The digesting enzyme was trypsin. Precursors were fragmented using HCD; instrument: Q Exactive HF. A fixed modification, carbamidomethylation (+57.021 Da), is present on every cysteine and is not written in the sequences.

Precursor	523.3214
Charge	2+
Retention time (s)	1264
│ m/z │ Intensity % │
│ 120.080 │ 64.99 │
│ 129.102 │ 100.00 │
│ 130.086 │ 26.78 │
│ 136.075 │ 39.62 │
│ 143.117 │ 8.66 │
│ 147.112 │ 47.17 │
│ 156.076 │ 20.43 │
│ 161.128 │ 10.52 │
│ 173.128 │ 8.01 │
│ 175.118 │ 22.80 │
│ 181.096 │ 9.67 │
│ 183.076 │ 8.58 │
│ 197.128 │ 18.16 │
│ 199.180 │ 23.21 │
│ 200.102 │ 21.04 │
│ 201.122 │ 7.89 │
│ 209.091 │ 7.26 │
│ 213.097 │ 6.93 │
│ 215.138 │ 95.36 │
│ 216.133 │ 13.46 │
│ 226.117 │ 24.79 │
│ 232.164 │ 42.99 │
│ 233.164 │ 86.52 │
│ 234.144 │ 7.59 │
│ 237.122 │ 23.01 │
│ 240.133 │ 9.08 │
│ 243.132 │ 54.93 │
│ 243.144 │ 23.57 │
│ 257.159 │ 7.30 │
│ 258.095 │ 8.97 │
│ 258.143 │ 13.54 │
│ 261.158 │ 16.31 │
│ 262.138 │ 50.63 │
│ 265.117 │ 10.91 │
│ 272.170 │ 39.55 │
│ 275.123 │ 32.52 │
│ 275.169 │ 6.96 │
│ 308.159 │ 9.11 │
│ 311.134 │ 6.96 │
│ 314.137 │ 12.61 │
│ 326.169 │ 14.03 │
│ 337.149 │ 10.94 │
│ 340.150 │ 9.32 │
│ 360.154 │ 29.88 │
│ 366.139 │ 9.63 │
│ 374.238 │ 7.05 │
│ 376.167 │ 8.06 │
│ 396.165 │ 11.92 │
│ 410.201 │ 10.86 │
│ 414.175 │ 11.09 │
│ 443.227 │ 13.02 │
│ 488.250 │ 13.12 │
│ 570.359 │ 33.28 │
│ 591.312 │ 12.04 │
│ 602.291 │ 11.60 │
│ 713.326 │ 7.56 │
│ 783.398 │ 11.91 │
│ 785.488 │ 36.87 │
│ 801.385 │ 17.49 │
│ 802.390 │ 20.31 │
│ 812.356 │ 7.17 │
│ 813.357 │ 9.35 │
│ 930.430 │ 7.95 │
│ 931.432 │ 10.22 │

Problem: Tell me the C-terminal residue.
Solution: Lysine (K).

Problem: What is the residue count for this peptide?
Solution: Length: 9 residues.

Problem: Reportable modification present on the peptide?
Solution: None.

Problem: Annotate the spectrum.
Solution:
* 147.112 = y1
* 275.169 = y2
* 374.238 = y3
* 570.359 = y5
* 785.488 = y7
* 261.158 = b2
* 129.102 = y1-H2O
* 130.086 = y1-NH3
* 257.159 = y2-H2O
* 258.143 = y2-NH3
* 233.164 = a2
* 120.080 = Imm-F

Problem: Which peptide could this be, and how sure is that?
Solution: FISKPVVQK, high

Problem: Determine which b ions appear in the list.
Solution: b2.

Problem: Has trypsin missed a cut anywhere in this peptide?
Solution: No site was missed.

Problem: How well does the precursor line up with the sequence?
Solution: The deviation from the calculated m/z of 523.3239 is -4.7 ppm.